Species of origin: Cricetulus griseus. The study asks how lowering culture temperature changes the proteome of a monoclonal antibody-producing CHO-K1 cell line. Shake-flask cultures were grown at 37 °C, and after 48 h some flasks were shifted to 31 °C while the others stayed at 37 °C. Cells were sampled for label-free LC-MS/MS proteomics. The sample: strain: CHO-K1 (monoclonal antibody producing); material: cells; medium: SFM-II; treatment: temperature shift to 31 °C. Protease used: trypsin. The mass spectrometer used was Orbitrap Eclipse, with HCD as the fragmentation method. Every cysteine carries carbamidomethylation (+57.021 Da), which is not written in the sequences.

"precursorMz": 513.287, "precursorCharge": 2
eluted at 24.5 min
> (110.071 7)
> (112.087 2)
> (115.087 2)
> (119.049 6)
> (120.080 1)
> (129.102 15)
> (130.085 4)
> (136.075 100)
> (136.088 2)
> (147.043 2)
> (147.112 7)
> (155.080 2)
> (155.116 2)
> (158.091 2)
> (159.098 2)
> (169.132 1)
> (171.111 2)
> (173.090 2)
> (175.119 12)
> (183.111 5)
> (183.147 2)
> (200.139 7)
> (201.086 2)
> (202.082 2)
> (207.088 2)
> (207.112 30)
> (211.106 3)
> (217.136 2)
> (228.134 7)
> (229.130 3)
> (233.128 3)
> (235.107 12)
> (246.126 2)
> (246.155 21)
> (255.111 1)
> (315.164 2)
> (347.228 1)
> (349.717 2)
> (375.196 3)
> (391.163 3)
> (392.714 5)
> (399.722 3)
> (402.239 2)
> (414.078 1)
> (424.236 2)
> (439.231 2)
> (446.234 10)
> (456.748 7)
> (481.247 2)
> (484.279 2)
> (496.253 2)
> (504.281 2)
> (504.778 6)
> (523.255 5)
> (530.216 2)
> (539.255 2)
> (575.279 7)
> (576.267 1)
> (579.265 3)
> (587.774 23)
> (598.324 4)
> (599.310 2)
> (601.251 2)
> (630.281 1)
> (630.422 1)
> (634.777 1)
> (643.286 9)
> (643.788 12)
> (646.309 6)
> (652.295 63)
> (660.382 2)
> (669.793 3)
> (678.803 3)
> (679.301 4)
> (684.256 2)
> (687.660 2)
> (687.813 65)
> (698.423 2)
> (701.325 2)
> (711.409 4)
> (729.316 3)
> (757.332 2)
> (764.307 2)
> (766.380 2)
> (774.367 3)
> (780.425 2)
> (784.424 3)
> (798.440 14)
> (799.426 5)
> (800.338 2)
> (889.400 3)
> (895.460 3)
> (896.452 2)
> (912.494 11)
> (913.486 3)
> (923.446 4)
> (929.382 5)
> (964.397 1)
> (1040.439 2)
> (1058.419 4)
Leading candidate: INSLNHSIK
Confidence in the match: 99%
Mods: none
Calculated mass: 1024.5665 Da
Explained intensity: 17%
Cleavages seen: 8 of 8
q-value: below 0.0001
Precursor neutral mass: 1024.559 Da
Fragment annotation:
110.071 imm(H)
129.102 y_1-H2O
130.085 y_1-NH3
147.112 y_1
200.139 a_2
211.106 b_2-NH3
228.134 b_2
315.164 b_3
347.228 y_3
399.722 y_7 2+
456.748 y_8 2+
484.279 y_4
504.281 p-H2O 2+
504.778 p-NH3 2+
598.324 y_5
711.409 y_6
766.380 b_7
780.425 y_7-H2O
798.440 y_7
895.460 y_8-NH3
912.494 y_8
Likely co-fragmented peptide: YAEERDQAEAEAR (3+), giving y_1 175.119, b_2 235.107, y_2 246.155, y_3 375.196, y_4 446.234, y_5 575.279, y_6 646.309, y_7 774.367, y_8 889.400